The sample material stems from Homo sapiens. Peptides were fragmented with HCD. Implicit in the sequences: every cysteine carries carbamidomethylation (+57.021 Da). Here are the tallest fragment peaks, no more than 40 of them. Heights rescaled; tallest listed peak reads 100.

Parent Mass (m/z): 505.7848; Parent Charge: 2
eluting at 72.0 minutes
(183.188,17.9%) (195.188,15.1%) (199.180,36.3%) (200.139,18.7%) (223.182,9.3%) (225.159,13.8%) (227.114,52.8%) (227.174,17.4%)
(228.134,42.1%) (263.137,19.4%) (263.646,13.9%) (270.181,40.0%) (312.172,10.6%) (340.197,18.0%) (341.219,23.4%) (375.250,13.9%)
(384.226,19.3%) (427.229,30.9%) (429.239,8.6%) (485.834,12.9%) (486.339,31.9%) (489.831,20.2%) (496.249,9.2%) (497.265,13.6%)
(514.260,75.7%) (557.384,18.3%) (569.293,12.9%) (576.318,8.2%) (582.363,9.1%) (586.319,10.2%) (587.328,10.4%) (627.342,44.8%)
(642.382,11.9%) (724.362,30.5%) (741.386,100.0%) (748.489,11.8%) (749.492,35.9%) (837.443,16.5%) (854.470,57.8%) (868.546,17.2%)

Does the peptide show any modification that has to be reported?
Yes, the following: carbamylation on the N-terminus.

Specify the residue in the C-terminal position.
Residue: histidine (H).

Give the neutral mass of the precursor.
The m/z less the proton mass (1.00728), all multiplied by 2, is 1009.555 Da.

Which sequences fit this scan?
(carb)-IINLSSLAH
Posterior probability: 99%

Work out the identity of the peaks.
741.386 y7 | 514.260 y5 | 854.470 y8 | 227.114 y2 | 627.342 y6 | 228.134 internal IN | 270.181 b2 | 427.229 y4 | 724.362 y7-NH3 | 341.219 internal INL | 384.226 b3 | 200.139 internal IN-CO | 340.197 y3 | 837.443 y8-NH3 | 497.265 p-NH3 2+ | 496.249 y5-H2O